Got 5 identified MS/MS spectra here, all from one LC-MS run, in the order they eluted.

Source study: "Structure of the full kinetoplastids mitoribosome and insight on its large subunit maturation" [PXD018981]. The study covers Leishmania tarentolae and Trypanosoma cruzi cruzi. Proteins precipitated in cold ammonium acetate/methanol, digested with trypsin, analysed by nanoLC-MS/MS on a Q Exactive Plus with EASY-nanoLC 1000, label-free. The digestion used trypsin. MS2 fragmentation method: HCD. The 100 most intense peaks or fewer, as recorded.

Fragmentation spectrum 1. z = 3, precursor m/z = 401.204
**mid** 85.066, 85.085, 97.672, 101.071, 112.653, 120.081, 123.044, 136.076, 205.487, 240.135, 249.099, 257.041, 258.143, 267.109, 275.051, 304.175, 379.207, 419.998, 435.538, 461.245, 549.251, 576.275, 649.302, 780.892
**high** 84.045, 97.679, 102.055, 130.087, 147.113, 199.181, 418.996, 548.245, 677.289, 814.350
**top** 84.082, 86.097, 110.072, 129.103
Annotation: y1 at 147.113, b2 at 304.175, b4 at 548.245, b5 at 677.289, b6 at 814.350, y1-18 at 129.103, y1-17 at 130.087, y2-17 at 258.143, internal EH-18 at 249.099, internal EH at 267.109, internal HIQ at 379.207, imm(E-18) at 84.045, imm(K-17) at 84.082, imm(L/I) at 86.097, imm(Q) at 101.071, imm(E) at 102.055, imm(H) at 110.072, imm(F) at 120.081, imm(K-17) isotope at 85.085, b4 isotope at 549.251
Peptide call: RFEDEHIQK, very high, 99%
Modifications: none
Cleavages seen: 5 of 8

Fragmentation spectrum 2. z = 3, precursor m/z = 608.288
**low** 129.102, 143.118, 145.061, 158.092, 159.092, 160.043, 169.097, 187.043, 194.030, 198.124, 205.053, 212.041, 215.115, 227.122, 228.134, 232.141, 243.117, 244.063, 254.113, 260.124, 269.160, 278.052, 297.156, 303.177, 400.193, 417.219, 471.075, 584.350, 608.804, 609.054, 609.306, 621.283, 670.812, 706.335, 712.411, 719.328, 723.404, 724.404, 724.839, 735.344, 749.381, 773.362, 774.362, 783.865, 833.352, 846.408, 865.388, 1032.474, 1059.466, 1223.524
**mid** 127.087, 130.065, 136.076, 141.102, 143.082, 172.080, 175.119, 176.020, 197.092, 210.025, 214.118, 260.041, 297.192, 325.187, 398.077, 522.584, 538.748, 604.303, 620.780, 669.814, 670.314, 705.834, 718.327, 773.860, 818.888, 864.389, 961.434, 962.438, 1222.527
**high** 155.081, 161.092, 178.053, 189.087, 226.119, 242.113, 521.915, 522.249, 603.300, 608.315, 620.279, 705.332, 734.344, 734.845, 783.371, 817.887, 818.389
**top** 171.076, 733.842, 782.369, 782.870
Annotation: y1 at 175.119, y2 at 232.141, y3 at 303.177, y4 at 417.219, y5 at 603.300, y6 at 718.327, y7 at 833.352, y9^2+ at 538.748, y10^2+ at 620.279, y11^2+ at 669.814, y12^2+ at 705.332, y13^2+ at 733.842, y14^2+ at 782.369, y14^3+ at 521.915, y15^2+ at 817.887, b2 at 189.087, b3 at 260.124, y1-17 at 158.092, y2-17 at 215.115, y4-17 at 400.193, y9-17 at 1059.466, y10-17 at 1222.527, y13-18^2+ at 724.839, y14-18^2+ at 773.362, y14-17^2+ at 773.860, b2-18 at 171.076, b3-18 at 242.113, a2 at 161.092, internal PG-28 at 127.087, internal AP-28 at 141.102, internal PG at 155.081, internal AP at 169.097, internal APG at 226.119, internal GAV at 228.134, internal APGA at 297.156, internal PGAV at 325.187, imm(Y) at 136.076, imm(W) at 159.092, b2-18 isotope at 172.080, internal APG isotope at 227.122, b3-18 isotope at 243.117, y14^3+ isotope at 522.249, y14^3+ 2nd isotope at 522.584, y5 isotope at 604.303, y10^2+ isotope at 620.780, y10^2+ 2nd isotope at 621.283, y11^2+ isotope at 670.314, y11^2+ 2nd isotope at 670.812, y12^2+ isotope at 705.834, y12^2+ 2nd isotope at 706.335, y6 isotope at 719.328, y13^2+ isotope at 734.344, y13^2+ 2nd isotope at 734.845, y13^2+ 3rd isotope at 735.344, y14-17^2+ isotope at 774.362, y14^2+ isotope at 782.870, y14^2+ 2nd isotope at 783.371, y15^2+ isotope at 818.389, y15^2+ 2nd isotope at 818.888, y10-17 isotope at 1223.524
Peptide call: STAPGAVYSRDDWNAGR, very high, 99%
Modifications: none
Cleavages seen: 14 of 16

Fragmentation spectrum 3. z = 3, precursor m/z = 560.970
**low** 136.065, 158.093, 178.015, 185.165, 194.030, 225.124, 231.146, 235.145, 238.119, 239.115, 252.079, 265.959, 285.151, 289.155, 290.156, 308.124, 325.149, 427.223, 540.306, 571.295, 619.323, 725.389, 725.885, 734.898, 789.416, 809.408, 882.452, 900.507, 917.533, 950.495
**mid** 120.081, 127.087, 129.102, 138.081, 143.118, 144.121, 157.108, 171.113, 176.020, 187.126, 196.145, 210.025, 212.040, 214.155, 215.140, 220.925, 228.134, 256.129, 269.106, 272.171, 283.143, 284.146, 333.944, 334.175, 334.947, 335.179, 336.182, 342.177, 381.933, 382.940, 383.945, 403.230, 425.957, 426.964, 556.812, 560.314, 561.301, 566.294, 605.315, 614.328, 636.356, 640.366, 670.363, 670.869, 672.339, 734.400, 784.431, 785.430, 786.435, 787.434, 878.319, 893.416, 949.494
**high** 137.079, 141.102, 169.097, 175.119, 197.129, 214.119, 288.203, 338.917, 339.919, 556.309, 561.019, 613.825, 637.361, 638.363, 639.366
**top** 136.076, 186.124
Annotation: y1 at 175.119, y2 at 272.171, y7 at 917.533, y9^2+ at 556.309, y10^2+ at 613.825, y11^2+ at 670.363, y12^2+ at 734.400, b2 at 214.119, b3 at 342.177, y1-18 at 157.108, y1-17 at 158.093, y7-17 at 900.507, y10-17^2+ at 605.315, y12-18^2+ at 725.389, y12-17^2+ at 725.885, b3-17 at 325.149, a2 at 186.124, imm(F) at 120.081, a2 isotope at 187.126, y9^2+ isotope at 556.812, y10^2+ isotope at 614.328, y11^2+ isotope at 670.869, y12^2+ isotope at 734.898
Peptide call: NVQLDGHTFQLRPR, very high, 99%
Modifications: none
Cleavages seen: 7 of 13

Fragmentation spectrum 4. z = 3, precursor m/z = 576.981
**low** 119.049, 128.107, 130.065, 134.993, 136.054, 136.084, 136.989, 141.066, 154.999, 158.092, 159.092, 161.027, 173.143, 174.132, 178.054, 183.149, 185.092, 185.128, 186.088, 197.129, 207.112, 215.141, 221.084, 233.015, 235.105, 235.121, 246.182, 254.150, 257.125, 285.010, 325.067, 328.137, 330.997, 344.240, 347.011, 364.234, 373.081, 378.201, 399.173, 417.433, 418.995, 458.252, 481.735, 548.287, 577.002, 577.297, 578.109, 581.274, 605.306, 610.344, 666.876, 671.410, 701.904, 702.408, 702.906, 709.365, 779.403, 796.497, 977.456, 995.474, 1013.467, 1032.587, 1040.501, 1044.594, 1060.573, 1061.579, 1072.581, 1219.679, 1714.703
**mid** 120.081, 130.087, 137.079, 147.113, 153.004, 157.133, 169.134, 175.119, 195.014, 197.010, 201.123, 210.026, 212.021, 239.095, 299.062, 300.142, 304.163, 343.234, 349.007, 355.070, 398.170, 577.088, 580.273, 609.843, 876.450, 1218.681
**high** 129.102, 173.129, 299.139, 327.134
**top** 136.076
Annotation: y1 at 147.113, y2 at 246.182, y3 at 343.234, y11 at 1218.681, y11^2+ at 609.843, y13^2+ at 701.904, b2 at 327.134, b3 at 398.170, y1-18 at 129.102, y1-17 at 130.087, a2 at 299.139, internal AL-28 at 157.133, internal PV-28 at 169.134, internal PS at 185.092, internal AL at 185.128, internal PV at 197.129, internal PH at 235.121, imm(Y) at 136.076, imm(Y) isotope at 137.079, a2 isotope at 300.142, b2 isotope at 328.137, y3 isotope at 344.240, b3 isotope at 399.173, y11^2+ isotope at 610.344, y13^2+ isotope at 702.408, y13^2+ 2nd isotope at 702.906, y11 isotope at 1219.679
Peptide call: YYALPHLRGPSMPVK, high, 90%
Modifications: none
Cleavages seen: 6 of 14

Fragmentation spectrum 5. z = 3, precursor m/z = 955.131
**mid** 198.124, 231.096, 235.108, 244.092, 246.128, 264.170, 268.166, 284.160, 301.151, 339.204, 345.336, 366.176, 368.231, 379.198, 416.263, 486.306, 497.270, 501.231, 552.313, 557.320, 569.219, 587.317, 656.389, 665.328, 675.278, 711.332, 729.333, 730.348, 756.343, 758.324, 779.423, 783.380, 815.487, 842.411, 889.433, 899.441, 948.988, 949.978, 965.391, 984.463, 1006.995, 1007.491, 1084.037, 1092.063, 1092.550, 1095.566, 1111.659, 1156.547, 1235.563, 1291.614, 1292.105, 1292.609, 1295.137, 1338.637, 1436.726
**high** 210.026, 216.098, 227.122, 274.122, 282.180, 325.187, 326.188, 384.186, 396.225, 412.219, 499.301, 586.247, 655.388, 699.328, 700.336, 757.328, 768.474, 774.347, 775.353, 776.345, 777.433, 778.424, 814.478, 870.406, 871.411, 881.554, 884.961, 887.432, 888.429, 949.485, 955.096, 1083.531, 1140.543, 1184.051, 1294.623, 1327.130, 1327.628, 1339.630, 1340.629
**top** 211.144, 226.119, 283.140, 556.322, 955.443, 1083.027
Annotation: y3 at 416.263, y7 at 814.478, y18^2+ at 1083.027, y19^2+ at 1140.543, y20^2+ at 1184.051, y22^2+ at 1291.614, y23^2+ at 1327.130, b2 at 211.144, b3 at 282.180, b4 at 396.225, b5 at 497.270, b7 at 699.328, b3-18 at 264.170, b4-17 at 379.198, a4 at 368.231, internal PAN at 283.140, internal PANT at 384.186, internal PANTSD at 586.247, b7 isotope at 700.336, y7 isotope at 815.487, y18^2+ isotope at 1083.531, y18^2+ 2nd isotope at 1084.037, y22^2+ isotope at 1292.105, y22^2+ 2nd isotope at 1292.609, y23^2+ isotope at 1327.628
Peptide call: LPANTSDPTYQENMARMEGLVEQLR, high, 90%
Modifications: none
Cleavages seen: 8 of 24
Probably mixed in: LGPLEYAHLTNLNTNTTELIVGPLNR (3+, m/z 955.18): b3 at 268.166, y4 at 499.301, y5 at 556.322, y6 at 655.388, y7 at 768.474, y8 at 881.554